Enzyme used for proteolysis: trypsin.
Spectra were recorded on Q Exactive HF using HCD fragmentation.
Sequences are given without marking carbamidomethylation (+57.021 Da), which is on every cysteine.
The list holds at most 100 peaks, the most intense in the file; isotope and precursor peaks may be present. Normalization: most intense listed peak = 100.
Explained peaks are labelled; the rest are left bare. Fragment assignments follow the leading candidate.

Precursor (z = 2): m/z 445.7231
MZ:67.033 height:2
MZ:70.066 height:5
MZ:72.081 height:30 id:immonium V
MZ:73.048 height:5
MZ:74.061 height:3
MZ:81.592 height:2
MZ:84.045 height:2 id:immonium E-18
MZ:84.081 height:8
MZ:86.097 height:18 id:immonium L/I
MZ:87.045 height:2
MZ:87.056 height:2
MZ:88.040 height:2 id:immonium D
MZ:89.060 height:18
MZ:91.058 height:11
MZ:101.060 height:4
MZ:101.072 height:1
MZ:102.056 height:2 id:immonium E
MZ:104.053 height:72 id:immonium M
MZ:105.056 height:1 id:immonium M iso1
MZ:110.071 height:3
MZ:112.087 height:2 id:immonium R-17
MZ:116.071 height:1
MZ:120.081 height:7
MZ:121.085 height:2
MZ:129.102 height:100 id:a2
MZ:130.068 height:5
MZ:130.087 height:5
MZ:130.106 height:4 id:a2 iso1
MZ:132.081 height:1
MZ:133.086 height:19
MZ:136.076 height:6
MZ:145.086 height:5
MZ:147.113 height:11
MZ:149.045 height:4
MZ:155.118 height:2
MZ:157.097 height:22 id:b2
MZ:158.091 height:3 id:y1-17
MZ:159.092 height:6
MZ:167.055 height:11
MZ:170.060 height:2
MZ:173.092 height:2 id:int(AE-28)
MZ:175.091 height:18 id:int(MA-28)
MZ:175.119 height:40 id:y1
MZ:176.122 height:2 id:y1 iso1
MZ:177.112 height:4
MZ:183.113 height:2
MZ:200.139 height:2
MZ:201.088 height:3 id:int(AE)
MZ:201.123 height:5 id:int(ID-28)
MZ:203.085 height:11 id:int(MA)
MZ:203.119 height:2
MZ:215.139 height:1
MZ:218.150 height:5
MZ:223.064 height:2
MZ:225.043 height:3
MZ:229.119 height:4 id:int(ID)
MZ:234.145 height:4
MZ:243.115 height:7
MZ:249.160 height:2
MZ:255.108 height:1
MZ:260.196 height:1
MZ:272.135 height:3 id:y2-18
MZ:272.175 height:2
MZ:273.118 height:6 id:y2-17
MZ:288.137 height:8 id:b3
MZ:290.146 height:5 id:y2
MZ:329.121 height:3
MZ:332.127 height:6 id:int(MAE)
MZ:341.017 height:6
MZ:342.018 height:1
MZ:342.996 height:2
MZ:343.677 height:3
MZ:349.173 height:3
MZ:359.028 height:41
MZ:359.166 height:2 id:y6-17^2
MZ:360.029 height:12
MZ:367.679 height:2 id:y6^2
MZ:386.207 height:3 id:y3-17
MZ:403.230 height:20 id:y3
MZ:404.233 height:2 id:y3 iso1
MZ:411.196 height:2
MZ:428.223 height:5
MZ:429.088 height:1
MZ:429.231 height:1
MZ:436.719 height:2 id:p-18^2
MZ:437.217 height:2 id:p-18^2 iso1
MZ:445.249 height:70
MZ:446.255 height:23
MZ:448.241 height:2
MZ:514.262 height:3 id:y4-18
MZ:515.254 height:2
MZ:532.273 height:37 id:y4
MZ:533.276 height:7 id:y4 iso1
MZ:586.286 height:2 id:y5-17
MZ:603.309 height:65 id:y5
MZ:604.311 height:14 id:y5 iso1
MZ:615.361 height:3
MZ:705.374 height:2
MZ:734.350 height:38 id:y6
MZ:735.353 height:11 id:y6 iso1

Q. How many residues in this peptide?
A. 8 residues in total.

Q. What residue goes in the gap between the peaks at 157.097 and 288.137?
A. Spacing 131.040 -> methionine (M), residue mass 131.040.

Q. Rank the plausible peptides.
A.
- GVMAEIDR	very high, 99%

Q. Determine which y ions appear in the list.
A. y1, y2, y3, y4, y5 and y6.

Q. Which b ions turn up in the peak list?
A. b2 and b3.

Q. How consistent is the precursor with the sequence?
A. That is an error of -1.2 ppm, since the calculated m/z is 445.7237.